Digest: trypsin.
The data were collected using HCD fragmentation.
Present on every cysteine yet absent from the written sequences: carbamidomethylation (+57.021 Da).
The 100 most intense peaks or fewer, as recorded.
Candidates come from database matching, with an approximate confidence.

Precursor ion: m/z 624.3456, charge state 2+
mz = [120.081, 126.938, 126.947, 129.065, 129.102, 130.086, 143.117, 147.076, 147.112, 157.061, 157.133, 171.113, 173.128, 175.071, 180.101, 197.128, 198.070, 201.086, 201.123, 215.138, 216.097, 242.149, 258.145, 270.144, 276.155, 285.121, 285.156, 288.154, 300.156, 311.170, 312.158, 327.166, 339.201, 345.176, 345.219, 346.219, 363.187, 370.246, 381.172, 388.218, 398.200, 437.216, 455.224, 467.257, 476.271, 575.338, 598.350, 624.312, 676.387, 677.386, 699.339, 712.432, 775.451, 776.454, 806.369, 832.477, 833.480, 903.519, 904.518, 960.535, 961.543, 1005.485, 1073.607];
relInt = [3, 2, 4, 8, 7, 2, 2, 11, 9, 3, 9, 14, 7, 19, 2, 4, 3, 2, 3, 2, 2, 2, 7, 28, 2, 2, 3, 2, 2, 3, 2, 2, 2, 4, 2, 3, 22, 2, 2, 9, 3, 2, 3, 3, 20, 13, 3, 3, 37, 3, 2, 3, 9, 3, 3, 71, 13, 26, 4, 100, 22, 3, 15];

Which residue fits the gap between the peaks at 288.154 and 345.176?
The gap amounts to 57.022; the matching residue is glycine (G) at residue mass 57.021.

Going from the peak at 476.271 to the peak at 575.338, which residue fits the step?
Measured gap 99.067 versus residue mass 99.068: a match to valine (V).

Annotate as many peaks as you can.
| m/z | ion |
|---|---|
| 147.112 | y1 +K |
| 276.155 | y2 +E |
| 363.187 | y3 +S |
| 476.271 | y4 +L |
| 575.338 | y5 +V |
| 676.387 | y6 +T |
| 775.451 | y7 +V |
| 832.477 | y8 +G |
| 903.519 | y9 +A |
| 960.535 | y10 +G |
| 175.071 | b2 +SS |
| 288.154 | b3 +L |
| 345.176 | b4 +G |
| 129.102 | y1-H2O |
| 130.086 | y1-NH3 |
| 258.145 | y2-H2O |
| 157.061 | b2-H2O |
| 270.144 | b3-H2O |
| 327.166 | b4-H2O |
| 398.200 | b5-H2O |
| 455.224 | b6-H2O |
| 147.076 | a2 |
| 129.065 | int(GA) |
| 143.117 | int(LG-CO) |
| 171.113 | int(LG) |
| 173.128 | int(SL-CO) |
| 201.123 | int(SL) |
| 242.149 | int(LGA) |
| 285.156 | int(GAGV) |
| 677.386 | y6 isotope |
| 776.454 | y7 isotope |
| 833.480 | y8 isotope |
| 904.518 | y9 isotope |
| 961.543 | y10 isotope |

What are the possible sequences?
* SSLGAGVTVLSEK	99%

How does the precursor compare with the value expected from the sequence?
By calculation the m/z is 624.3457, which means an error of -0.2 ppm.

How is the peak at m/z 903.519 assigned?
m/z 903.519: y9, the last 9 residues (AGVTVLSEK), charge 1+.

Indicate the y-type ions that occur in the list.
y1, y2, y3, y4, y5, y6, y7, y8, y9 and y10.